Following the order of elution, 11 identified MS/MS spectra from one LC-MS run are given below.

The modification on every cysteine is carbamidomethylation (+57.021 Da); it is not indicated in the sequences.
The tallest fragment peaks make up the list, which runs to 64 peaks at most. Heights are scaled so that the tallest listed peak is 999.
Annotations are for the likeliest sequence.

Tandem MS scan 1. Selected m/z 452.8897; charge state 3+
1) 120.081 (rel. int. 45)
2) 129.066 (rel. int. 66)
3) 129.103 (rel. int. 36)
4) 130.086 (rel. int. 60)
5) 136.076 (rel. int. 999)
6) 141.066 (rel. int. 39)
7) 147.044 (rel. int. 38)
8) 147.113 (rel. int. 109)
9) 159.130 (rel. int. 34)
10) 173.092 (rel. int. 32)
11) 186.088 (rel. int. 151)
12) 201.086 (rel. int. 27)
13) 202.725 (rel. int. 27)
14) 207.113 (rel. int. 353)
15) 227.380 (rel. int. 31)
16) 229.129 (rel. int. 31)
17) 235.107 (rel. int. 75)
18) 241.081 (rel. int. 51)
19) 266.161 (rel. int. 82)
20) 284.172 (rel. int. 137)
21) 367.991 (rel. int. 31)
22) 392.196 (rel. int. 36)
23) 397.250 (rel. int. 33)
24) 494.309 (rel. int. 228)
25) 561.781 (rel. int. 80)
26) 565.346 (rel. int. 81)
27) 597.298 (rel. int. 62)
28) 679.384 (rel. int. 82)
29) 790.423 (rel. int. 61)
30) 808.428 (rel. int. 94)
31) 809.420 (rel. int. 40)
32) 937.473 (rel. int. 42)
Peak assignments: 147.113 -> y1 | 284.172 -> y2 | 494.309 -> y4 | 565.346 -> y5 | 679.384 -> y6 | 808.428 -> y7 | 937.473 -> y8 | 561.781 -> y11(2+) | 597.298 -> y12(2+) | 235.107 -> b2 | 129.103 -> y1-H2O | 130.086 -> y1-NH3 | 266.161 -> y2-H2O | 790.423 -> y7-H2O | 207.113 -> a2 | 129.066 -> int(AG) | 173.092 -> int(AE-CO) | 186.088 -> int(NA) | 201.086 -> int(AE) | 136.076 -> imm. Y
Suggested sequence: YAGGAEENAPLHK
How sure: confident
PTMs: none
Precursor error: +0.2 ppm
From protein: Transcription-repair-coupling factor (mfd, P30958)
Residues: 532-544

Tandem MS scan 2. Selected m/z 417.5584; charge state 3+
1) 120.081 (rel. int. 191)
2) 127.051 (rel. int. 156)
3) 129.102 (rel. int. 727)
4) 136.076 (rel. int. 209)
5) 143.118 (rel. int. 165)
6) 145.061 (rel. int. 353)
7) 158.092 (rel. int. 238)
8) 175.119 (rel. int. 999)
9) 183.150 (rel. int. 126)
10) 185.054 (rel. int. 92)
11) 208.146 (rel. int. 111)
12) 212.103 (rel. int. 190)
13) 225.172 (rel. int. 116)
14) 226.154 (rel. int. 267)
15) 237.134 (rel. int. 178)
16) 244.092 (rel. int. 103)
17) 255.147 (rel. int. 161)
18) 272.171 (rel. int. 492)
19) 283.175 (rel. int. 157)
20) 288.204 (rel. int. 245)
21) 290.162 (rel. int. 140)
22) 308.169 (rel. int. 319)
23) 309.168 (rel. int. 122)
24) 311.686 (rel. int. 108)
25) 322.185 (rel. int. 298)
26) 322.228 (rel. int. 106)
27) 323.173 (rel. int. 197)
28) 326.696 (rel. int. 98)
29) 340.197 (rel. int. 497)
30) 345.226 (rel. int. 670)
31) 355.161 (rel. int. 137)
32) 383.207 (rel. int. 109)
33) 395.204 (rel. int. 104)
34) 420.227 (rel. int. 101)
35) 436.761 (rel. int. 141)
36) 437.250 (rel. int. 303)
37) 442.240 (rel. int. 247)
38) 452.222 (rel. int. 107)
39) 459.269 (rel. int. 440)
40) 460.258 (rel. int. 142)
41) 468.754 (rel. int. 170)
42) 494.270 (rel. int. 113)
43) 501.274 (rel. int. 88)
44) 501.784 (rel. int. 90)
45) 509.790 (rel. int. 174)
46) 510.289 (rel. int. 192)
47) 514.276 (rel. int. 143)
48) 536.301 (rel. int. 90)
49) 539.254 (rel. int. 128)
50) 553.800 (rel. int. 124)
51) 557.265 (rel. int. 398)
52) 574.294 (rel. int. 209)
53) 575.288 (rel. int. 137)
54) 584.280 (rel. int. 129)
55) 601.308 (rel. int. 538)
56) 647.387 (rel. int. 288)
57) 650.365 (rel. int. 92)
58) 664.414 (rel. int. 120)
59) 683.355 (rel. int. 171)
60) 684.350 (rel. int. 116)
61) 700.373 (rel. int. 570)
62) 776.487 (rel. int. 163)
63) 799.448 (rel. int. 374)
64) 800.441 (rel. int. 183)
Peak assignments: 175.119 -> y1 | 272.171 -> y2 | 514.276 -> y4 | 601.308 -> y5 | 700.373 -> y6 | 799.448 -> y7 | 468.754 -> y8(2+) | 553.800 -> y10(2+) | 145.061 -> b2 | 452.222 -> b5 | 650.365 -> b7 | 158.092 -> y1-NH3 | 255.147 -> y2-NH3 | 383.207 -> y3-NH3 | 584.280 -> y5-NH3 | 683.355 -> y6-NH3 | 127.051 -> b2-H2O | 308.169 -> int(GIH) | 395.204 -> int(SGIH)
Suggested sequence: GSGIHVVSNQPR
How sure: confident
PTMs: none
Precursor error: +0.5 ppm
From protein: Exu regulon transcriptional regulator (exuR, P0ACL3)
Residues: 67-78
Probably mixed in: KPNPPIKNEADNGLR (4+, m/z 416.48): 226.154 -> b2 | 288.204 -> y2 | 340.197 -> b3 | 345.226 -> y3 | 437.250 -> b4 | 459.269 -> y4 | 574.294 -> y5 | 647.387 -> b6

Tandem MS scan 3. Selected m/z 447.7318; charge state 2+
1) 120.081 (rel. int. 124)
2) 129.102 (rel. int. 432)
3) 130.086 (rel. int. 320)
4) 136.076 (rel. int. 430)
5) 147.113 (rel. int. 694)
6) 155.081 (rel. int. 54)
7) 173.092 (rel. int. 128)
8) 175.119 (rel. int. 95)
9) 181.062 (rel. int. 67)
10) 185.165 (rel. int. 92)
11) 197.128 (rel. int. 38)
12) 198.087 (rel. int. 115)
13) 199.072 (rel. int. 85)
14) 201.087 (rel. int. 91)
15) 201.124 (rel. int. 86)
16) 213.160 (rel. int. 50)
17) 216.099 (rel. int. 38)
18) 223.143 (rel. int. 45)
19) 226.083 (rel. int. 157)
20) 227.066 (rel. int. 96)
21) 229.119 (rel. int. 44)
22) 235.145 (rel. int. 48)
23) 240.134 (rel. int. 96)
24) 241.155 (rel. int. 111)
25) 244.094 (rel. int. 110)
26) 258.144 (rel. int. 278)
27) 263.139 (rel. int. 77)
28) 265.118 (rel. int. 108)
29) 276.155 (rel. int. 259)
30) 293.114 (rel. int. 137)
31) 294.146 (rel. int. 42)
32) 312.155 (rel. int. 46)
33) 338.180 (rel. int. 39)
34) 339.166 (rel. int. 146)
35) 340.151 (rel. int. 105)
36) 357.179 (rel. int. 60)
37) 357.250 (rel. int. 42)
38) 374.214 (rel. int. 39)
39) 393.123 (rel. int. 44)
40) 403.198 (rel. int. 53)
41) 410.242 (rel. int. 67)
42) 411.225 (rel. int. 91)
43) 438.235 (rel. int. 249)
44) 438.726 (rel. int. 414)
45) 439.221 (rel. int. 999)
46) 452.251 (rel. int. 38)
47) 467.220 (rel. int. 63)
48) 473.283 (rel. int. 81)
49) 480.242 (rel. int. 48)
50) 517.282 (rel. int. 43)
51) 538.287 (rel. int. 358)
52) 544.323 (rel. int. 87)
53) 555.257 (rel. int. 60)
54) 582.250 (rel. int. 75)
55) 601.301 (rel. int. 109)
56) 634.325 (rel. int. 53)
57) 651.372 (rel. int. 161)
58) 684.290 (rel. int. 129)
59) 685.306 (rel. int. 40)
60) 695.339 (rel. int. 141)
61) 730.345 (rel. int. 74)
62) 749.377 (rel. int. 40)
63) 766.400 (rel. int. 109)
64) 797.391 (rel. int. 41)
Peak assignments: 147.113 -> y1 | 276.155 -> y2 | 439.221 -> y3 | 538.287 -> y4 | 651.372 -> y5 | 766.400 -> y6 | 244.094 -> b2 | 357.179 -> b3 | 129.102 -> y1-H2O | 130.086 -> y1-NH3 | 258.144 -> y2-H2O | 749.377 -> y6-NH3 | 226.083 -> b2-H2O | 227.066 -> b2-NH3 | 339.166 -> b3-H2O | 340.151 -> b3-NH3 | 438.235 -> b4-H2O | 601.301 -> b5-H2O | 730.345 -> b6-H2O | 216.099 -> a2 | 438.726 -> precursor-H2O(2+) | 185.165 -> int(LV-CO) | 201.124 -> int(DL-CO) | 213.160 -> int(LV) | 229.119 -> int(DL) | 235.145 -> int(VY-CO) | 263.139 -> int(VY) | 265.118 -> int(YE-CO) | 293.114 -> int(YE) | 136.076 -> imm. Y
Suggested sequence: QDLVYEK
How sure: confident
PTMs: none
Precursor error: -0.4 ppm
From protein: NADH-quinone oxidoreductase subunit I (nuoI, P0AFD8)
Residues: 128-134

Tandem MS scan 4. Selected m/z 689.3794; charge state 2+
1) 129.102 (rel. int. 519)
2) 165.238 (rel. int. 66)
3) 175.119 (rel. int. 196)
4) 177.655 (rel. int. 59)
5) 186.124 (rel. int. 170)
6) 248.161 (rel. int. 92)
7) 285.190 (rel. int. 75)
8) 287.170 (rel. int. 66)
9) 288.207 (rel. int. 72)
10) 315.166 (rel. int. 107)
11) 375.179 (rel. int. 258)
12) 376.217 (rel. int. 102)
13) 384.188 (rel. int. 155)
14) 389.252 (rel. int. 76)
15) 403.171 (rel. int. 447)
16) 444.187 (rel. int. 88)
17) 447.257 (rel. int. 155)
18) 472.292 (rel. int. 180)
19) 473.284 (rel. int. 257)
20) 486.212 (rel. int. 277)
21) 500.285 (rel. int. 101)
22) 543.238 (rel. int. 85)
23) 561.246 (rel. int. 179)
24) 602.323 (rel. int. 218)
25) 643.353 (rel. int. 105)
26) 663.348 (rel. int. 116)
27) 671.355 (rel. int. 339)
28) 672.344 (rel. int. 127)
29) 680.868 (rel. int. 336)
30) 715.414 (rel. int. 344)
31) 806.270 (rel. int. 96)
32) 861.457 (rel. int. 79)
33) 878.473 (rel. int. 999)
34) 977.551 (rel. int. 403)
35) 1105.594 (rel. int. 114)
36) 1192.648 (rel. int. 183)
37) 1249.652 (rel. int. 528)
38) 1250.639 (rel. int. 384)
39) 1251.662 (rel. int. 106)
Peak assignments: 175.119 -> y1 | 288.207 -> y2 | 473.284 -> y4 | 602.323 -> y5 | 715.414 -> y6 | 878.473 -> y7 | 977.551 -> y8 | 1105.594 -> y9 | 1192.648 -> y10 | 1249.652 -> y11 | 186.124 -> b2 | 500.285 -> b5 | 663.348 -> b6 | 861.457 -> y7-NH3 | 384.188 -> b4-NH3 | 472.292 -> a5 | 680.868 -> precursor-NH3(2+) | 315.166 -> int(SQV)
Suggested sequence: KGSQVYIEGQLR
How sure: confident
PTMs: none
Precursor error: +2.2 ppm
From protein: Single-stranded DNA-binding protein (ssb, P0AGE2)
Residues: 74-85

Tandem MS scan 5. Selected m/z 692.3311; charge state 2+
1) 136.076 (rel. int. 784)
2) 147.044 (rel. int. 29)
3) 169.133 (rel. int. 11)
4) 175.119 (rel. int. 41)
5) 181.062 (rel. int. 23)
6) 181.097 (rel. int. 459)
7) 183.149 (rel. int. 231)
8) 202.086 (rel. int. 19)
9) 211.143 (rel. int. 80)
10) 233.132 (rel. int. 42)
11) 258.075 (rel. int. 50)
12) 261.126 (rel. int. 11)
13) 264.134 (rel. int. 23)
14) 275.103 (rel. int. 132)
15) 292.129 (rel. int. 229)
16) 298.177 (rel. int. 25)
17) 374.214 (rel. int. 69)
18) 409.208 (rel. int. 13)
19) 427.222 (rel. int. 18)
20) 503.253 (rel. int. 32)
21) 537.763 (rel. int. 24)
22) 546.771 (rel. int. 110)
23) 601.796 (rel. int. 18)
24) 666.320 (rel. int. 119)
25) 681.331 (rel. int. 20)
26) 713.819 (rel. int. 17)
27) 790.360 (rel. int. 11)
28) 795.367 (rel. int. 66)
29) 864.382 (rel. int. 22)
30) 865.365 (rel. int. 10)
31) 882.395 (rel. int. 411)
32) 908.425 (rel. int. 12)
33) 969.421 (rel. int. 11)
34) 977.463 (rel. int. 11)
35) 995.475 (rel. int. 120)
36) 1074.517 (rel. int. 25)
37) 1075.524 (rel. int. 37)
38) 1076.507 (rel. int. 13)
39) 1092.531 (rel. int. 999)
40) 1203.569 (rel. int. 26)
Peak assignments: 175.119 -> y1 | 374.214 -> y3 | 503.253 -> y4 | 666.320 -> y5 | 795.367 -> y6 | 882.395 -> y7 | 995.475 -> y8 | 1092.531 -> y9 | 546.771 -> y9(2+) | 292.129 -> b2 | 865.365 -> y7-NH3 | 977.463 -> y8-H2O | 1074.517 -> y9-H2O | 537.763 -> y9-H2O(2+) | 1203.569 -> y10-NH3 | 601.796 -> y10-H2O(2+) | 275.103 -> b2-NH3 | 864.382 -> b7-NH3 | 264.134 -> a2 | 183.149 -> int(PL-CO) | 211.143 -> int(PL) | 298.177 -> int(PLS) | 427.222 -> int(PLSE) | 136.076 -> imm. Y
Suggested sequence: YQPLSEYEAQR
How sure: confident
PTMs: none
Precursor error: +0.7 ppm
From protein: DNA gyrase subunit A (gyrA, P0AES4)
Residues: 551-561

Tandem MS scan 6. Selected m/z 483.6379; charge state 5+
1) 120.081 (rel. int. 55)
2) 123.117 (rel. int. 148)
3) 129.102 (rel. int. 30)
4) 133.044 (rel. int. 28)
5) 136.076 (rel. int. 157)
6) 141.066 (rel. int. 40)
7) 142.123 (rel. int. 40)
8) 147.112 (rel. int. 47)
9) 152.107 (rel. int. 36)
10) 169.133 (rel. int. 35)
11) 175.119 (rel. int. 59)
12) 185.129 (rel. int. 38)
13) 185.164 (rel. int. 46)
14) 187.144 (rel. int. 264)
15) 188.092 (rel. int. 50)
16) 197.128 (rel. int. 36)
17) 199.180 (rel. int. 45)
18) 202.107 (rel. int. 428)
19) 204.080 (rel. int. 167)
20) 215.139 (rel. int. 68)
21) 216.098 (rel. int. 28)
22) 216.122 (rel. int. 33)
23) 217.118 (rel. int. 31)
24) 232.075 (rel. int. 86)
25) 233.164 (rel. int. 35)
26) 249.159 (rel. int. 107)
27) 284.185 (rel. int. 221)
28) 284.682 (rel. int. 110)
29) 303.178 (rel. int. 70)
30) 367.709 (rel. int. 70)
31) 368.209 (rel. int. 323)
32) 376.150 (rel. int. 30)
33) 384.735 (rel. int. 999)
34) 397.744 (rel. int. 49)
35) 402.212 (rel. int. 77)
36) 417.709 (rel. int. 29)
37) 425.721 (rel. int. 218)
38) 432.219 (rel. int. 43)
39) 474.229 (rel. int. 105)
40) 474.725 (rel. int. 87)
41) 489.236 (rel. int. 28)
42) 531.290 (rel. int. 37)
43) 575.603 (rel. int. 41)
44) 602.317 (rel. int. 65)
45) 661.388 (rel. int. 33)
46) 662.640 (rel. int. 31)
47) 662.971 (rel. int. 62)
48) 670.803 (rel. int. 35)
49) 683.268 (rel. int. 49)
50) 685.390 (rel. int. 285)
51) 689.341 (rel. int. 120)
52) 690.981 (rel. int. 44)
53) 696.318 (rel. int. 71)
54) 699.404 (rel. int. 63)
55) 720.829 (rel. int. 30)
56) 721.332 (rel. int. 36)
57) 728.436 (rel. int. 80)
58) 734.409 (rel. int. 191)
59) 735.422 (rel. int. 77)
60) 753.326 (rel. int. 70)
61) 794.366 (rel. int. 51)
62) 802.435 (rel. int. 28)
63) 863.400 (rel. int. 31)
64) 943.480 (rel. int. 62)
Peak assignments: 175.119 -> y1 | 303.178 -> y2 | 432.219 -> y3 | 531.290 -> y4 | 602.317 -> y5 | 720.829 -> y12(2+) | 794.366 -> y13(2+) | 575.603 -> y14(3+) | 662.640 -> y16(3+) | 696.318 -> y17(3+) | 215.139 -> b2 | 197.128 -> b2-H2O | 187.144 -> a2 | 120.081 -> imm. F | 136.076 -> imm. Y | 662.971 -> y16(3+) M+1 | 721.332 -> y12(2+) M+1
Suggested sequence: LTLTNFHFTHYENGHAVEQR
How sure: confident
PTMs: none
Precursor error: -1.3 ppm
From protein: Arylamine N-acetyltransferase (nhoA, P77567)
Residues: 215-234

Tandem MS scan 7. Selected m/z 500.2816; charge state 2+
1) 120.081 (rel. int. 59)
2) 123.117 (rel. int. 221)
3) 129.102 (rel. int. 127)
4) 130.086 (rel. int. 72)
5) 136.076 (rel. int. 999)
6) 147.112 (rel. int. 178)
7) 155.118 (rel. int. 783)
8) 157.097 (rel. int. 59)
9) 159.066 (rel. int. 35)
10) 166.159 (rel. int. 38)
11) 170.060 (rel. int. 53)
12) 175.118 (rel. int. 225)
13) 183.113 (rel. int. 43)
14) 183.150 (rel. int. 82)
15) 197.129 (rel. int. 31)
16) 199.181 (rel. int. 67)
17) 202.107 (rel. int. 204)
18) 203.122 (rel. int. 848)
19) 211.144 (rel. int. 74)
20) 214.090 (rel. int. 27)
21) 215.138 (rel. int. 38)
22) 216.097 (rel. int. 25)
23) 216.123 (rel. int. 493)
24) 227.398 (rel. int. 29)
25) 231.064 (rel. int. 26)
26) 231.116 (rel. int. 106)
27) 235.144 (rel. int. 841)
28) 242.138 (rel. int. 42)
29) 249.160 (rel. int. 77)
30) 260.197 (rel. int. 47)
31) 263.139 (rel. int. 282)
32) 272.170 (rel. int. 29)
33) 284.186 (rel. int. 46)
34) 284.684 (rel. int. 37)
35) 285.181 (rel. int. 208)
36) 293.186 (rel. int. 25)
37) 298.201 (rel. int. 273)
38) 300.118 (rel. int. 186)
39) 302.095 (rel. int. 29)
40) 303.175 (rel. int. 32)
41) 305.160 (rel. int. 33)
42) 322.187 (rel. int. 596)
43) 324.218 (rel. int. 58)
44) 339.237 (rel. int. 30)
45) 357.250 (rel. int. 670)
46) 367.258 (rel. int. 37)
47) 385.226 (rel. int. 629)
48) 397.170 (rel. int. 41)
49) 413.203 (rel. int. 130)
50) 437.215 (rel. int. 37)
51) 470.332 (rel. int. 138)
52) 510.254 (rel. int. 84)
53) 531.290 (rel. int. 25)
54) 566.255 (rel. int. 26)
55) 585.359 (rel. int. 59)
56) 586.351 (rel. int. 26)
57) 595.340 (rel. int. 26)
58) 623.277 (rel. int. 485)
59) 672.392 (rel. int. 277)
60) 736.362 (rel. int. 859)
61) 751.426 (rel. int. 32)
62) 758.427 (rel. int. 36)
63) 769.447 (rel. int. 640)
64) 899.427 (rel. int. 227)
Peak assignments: 147.112 -> y1 | 260.197 -> y2 | 357.250 -> y3 | 470.332 -> y4 | 585.359 -> y5 | 293.186 -> y5(2+) | 672.392 -> y6 | 769.447 -> y7 | 385.226 -> y7(2+) | 231.116 -> b2 | 129.102 -> y1-H2O | 130.086 -> y1-NH3 | 339.237 -> y3-H2O | 751.426 -> y7-H2O | 203.122 -> a2 | 300.118 -> int(PSD) | 413.203 -> int(PSDI) | 510.254 -> int(PSDIP)
Suggested sequence: VMPSDIPLK
How sure: confident
PTMs: none
Precursor error: +1.6 ppm
From protein: Fe(2+) transporter FeoB (feoB, Q8XED4)
Residues: 191-199
Probably mixed in: VYLGEDFR (2+, m/z 499.75): 175.118 -> y1 | 263.139 -> b2 | 322.187 -> y2 | 437.215 -> y3 | 566.255 -> y4 | 623.277 -> y5 | 736.362 -> y6 | 899.427 -> y7

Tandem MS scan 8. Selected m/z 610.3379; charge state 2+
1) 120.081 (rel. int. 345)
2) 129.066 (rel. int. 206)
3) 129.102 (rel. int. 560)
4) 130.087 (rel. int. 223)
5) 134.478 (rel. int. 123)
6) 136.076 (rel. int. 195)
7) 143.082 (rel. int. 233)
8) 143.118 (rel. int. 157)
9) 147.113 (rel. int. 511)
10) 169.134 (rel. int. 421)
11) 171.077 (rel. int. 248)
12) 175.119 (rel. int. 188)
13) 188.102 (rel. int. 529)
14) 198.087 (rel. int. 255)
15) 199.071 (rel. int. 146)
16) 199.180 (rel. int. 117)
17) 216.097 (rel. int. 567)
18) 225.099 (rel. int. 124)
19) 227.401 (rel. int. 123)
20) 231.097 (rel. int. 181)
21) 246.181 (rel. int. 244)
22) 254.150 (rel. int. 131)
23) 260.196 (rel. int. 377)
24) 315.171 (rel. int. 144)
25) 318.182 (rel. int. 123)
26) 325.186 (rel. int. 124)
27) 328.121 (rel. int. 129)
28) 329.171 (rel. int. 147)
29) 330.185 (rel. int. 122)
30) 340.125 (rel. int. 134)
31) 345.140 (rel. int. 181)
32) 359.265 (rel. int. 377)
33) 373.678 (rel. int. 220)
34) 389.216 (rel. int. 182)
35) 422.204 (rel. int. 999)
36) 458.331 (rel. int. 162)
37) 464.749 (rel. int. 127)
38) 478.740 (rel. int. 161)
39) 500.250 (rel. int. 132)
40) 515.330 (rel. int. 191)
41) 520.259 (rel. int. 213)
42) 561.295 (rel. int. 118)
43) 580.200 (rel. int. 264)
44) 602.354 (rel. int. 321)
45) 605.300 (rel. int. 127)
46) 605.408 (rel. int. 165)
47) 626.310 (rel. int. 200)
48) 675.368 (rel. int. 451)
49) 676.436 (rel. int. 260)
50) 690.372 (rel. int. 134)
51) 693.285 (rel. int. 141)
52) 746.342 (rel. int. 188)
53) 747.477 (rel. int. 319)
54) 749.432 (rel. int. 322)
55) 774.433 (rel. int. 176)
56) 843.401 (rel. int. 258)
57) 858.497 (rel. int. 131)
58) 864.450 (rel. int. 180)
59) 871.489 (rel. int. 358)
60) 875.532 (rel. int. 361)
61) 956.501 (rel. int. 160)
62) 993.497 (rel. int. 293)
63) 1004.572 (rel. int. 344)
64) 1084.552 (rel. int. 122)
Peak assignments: 147.113 -> y1 | 260.196 -> y2 | 359.265 -> y3 | 458.331 -> y4 | 605.408 -> y5 | 676.436 -> y6 | 747.477 -> y7 | 875.532 -> y8 | 1004.572 -> y9 | 216.097 -> b2 | 345.140 -> b3 | 129.102 -> y1-H2O | 130.087 -> y1-NH3 | 858.497 -> y8-NH3 | 198.087 -> b2-H2O | 199.071 -> b2-NH3 | 843.401 -> b8-H2O | 188.102 -> a2 | 318.182 -> int(AFV) | 389.216 -> int(AAFV) | 120.081 -> imm. F
Suggested sequence: NTEQAAFVVLK
How sure: confident
PTMs: none
Precursor error: +0.3 ppm
From protein: N-acetylmuramoyl-L-alanine amidase AmiA (amiA, P36548)
Residues: 222-232

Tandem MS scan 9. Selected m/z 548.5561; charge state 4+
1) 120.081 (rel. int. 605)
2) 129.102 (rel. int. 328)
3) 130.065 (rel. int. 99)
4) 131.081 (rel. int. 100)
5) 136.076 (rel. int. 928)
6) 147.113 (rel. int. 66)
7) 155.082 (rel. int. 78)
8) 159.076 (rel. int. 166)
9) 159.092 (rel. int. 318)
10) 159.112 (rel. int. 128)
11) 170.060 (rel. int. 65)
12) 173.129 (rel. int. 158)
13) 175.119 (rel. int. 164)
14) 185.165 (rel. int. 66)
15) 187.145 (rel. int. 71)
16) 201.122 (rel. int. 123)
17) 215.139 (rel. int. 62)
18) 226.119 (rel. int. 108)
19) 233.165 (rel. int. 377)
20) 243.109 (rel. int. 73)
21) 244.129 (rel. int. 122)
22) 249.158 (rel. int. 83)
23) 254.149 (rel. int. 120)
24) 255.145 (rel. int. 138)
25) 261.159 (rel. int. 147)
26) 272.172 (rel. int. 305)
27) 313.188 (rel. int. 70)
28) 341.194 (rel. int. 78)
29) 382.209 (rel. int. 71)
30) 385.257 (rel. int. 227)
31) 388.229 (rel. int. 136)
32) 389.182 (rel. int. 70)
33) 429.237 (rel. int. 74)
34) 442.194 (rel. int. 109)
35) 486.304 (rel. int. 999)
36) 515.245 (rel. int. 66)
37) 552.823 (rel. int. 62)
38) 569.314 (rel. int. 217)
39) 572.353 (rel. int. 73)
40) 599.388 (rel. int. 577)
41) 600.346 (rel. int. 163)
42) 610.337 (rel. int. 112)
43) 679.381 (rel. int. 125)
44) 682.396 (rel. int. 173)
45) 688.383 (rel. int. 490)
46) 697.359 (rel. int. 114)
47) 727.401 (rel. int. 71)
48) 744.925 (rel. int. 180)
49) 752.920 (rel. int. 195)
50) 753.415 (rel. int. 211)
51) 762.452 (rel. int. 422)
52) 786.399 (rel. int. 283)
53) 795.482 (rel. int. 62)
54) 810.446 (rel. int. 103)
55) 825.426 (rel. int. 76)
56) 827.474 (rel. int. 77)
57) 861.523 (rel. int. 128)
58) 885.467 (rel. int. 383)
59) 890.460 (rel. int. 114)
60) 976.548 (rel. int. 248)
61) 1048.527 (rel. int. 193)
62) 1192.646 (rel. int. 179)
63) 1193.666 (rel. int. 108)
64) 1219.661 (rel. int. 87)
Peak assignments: 147.113 -> y1 | 341.194 -> y3 | 697.359 -> y6 | 810.446 -> y7 | 1192.646 -> y10 | 752.920 -> y13(2+) | 261.159 -> b2 | 129.102 -> y1-H2O | 233.165 -> a2 | 120.081 -> imm. F | 159.092 -> imm. W | 753.415 -> y13(2+) M+1
Suggested sequence: LFAAGNLPSKPVWLEQVHGK
How sure: fairly confident
PTMs: none
Precursor error: +0.2 ppm
From protein: Purine nucleoside phosphorylase YfiH (yfiH, P33644)
Residues: 54-73

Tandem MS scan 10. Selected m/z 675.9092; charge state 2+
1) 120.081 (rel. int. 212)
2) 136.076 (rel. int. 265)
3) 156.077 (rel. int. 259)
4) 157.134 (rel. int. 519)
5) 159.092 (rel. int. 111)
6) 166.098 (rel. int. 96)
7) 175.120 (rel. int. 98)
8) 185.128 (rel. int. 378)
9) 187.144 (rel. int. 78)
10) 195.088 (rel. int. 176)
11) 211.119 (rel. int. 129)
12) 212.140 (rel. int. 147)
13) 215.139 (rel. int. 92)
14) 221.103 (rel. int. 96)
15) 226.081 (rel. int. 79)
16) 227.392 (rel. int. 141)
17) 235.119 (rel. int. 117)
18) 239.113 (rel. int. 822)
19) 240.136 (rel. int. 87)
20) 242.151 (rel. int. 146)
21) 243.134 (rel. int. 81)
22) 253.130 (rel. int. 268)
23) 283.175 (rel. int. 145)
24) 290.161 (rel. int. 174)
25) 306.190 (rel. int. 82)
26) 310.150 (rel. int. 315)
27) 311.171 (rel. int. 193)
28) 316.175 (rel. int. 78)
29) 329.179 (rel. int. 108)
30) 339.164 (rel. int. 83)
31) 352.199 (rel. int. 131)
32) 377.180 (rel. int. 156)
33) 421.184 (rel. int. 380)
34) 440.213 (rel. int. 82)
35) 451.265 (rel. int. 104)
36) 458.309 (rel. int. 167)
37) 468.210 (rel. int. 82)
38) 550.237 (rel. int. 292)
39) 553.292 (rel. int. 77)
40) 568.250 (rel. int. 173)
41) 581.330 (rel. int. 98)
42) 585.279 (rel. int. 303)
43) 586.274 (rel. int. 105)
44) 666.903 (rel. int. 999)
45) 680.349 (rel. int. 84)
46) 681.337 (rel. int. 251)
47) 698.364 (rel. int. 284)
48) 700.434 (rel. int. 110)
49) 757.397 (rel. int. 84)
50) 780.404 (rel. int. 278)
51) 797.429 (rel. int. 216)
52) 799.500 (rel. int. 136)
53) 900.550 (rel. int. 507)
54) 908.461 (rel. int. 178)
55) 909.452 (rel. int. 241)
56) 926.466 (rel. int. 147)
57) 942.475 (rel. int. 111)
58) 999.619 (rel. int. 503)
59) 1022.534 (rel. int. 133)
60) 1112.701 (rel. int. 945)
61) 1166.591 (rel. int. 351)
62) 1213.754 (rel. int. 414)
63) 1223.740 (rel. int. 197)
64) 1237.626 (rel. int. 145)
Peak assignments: 175.120 -> y1 | 458.309 -> y4 | 700.434 -> y6 | 799.500 -> y7 | 900.550 -> y8 | 999.619 -> y9 | 1112.701 -> y10 | 1213.754 -> y11 | 239.113 -> b2 | 352.199 -> b3 | 451.265 -> b4 | 221.103 -> b2-H2O | 211.119 -> a2 | 666.903 -> precursor-H2O(2+)
Suggested sequence: HTLVTVLEGLLR
How sure: confident
PTMs: none
Precursor error: +0.6 ppm
From protein: Valine--tRNA ligase (valS, Q8XCB3)
Residues: 737-748

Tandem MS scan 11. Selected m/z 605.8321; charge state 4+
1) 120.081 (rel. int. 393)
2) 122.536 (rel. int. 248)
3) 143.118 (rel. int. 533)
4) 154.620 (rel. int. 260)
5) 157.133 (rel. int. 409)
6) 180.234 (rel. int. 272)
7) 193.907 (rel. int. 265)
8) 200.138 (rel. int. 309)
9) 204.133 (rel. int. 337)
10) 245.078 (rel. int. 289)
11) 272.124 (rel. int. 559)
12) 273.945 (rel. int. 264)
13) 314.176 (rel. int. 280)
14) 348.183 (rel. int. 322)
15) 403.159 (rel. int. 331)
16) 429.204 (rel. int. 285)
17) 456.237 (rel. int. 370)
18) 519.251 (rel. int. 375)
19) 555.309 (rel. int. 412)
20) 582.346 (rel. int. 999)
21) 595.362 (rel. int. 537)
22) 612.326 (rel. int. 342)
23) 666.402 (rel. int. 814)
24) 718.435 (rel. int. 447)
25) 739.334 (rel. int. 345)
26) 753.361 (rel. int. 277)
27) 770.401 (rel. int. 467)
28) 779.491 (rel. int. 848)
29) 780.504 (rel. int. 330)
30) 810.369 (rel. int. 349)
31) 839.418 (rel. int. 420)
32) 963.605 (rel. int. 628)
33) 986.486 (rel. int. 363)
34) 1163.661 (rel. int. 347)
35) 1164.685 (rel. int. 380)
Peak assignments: 595.362 -> y5 | 666.402 -> y6 | 779.491 -> y7 | 963.605 -> y9 | 582.346 -> y11(2+) | 456.237 -> b4 | 555.309 -> b5 | 612.326 -> b6 | 770.401 -> b8 | 986.486 -> b10 | 348.183 -> b7-H2O(2+) | 753.361 -> b8-NH3 | 839.418 -> b9-H2O | 272.124 -> int(AEA)
Suggested sequence: RPMAVGTGSESAIAEALLAHLGLR
How sure: fairly confident
PTMs: none
Precursor error: -0.5 ppm
From protein: Fructose-1-phosphate phosphatase YqaB (yqaB, P77475)
Residues: 103-126

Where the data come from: Organisms in this study: Escherichia coli and Saccharomyces cerevisiae. Conditions of this sample: material: recombinant Trx-Pol32 RBM (aa 248-264) fusion protein expressed in E. coli; treatment: in vitro kinase reaction with TAP-tagged Cdc7. Proteolysis was carried out with trypsin. The peptide ions were fragmented by HCD; the mass spectrometer was Orbitrap Exploris 480.